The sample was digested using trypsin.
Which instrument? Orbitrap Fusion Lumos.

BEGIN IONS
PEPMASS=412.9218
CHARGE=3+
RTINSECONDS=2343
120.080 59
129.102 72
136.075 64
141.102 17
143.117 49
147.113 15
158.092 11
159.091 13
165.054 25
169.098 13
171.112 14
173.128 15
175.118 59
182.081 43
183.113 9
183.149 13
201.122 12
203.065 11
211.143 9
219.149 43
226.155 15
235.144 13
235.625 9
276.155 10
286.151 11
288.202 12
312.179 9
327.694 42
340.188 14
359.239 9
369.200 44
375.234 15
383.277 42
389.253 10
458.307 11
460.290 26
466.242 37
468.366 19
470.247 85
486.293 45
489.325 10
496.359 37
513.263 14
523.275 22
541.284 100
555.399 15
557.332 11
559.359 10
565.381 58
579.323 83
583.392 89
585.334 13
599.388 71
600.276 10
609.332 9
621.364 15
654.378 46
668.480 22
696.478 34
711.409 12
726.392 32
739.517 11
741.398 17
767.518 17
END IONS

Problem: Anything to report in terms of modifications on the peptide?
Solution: None.

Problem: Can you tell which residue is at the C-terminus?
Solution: Arginine (R).

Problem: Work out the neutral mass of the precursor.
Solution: Neutral mass = 3 × (m/z − 1.00728) = 1235.744 Da.

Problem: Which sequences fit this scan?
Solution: RILISLATGHR
Estimated confidence: very strong, 99%

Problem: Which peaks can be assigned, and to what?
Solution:
158.092  y1-17
175.118  y1
235.625  y4(2+)
312.179  y2
369.200  y3
383.277  b3
468.366  a4
470.247  y4
496.359  b4
523.275  y5-18
541.284  y5
555.399  a5
565.381  b5-18
583.392  b5
668.480  a6
696.478  b6
739.517  a7
741.398  y7
767.518  b7

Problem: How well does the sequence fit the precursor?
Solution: We calculate m/z 412.9227, so the error is -2.2 ppm.

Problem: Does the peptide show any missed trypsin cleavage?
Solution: Yes, 1: after R1.

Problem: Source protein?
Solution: Annexin A6 (ANXA6, P08133), residues 499 to 509.

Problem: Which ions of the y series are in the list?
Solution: y1, y2, y3, y4, y5 and y7.